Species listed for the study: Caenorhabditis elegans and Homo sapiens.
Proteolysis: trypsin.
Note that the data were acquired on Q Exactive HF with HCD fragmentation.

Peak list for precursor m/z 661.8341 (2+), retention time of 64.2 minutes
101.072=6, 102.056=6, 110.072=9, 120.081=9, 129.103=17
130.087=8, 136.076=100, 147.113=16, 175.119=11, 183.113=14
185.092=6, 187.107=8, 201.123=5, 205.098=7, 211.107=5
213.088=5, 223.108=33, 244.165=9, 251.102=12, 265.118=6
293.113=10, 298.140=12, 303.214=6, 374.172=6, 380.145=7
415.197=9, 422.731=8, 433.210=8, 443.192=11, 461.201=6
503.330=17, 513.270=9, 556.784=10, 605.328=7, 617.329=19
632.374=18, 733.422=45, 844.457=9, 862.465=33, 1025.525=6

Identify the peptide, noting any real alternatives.
(-17.03)-QVSYETESLRK (confidence 0.99)

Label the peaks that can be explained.
101.072 (Imm-Q) | 102.056 (Imm-E) | 129.103 (y1-H2O+) | 130.087 (y1-NH3+) | 136.076 (Imm-Y) | 147.113 (y1+) | 183.113 (a2+) | 187.107 (internal VS) | 201.123 (internal SL) | 211.107 (b2+) | 223.108 (internal SY-CO) | 251.102 (internal SY) | 265.118 (internal YE-CO) | 293.113 (internal YE) | 298.140 (b3+) | 303.214 (y2+) | 380.145 (internal SYE) | 422.731 (y7-H2O++) | 433.210 (a4+) | 443.192 (b4-H2O+) | 461.201 (b4+) | 503.330 (y4+) | 513.270 (y8++) | 556.784 (y9++) | 632.374 (y5+) | 733.422 (y6+) | 844.457 (y7-H2O+) | 862.465 (y7+) | 1025.525 (y8+)

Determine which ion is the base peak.
For m/z 136.076, the assignment is Imm-Y: the immonium ion of tyrosine.

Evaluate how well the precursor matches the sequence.
The expected m/z is 661.8330, making the error +1.7 ppm.

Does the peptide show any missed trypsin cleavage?
The number of missed sites is 1: after R10.